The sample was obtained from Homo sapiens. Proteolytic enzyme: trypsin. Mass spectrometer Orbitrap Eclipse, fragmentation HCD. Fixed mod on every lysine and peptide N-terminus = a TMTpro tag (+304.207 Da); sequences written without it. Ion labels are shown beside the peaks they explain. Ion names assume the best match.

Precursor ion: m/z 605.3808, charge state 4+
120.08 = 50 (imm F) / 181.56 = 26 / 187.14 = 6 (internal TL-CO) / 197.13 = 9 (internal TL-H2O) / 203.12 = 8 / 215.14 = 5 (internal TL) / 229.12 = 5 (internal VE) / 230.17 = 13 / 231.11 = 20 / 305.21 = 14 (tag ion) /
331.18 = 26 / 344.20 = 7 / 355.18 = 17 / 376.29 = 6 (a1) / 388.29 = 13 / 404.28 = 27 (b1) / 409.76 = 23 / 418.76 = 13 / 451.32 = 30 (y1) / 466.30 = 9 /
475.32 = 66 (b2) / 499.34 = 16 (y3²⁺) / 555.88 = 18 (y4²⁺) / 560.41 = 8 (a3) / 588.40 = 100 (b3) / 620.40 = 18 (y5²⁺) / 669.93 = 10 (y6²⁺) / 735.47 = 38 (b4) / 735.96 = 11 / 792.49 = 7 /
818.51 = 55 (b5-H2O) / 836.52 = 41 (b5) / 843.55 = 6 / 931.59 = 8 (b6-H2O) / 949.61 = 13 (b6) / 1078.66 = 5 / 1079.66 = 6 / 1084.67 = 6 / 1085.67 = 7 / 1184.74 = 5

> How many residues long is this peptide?
Length: 13 residues.

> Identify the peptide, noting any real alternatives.
1. VAIFTLMVEINKK: 0.99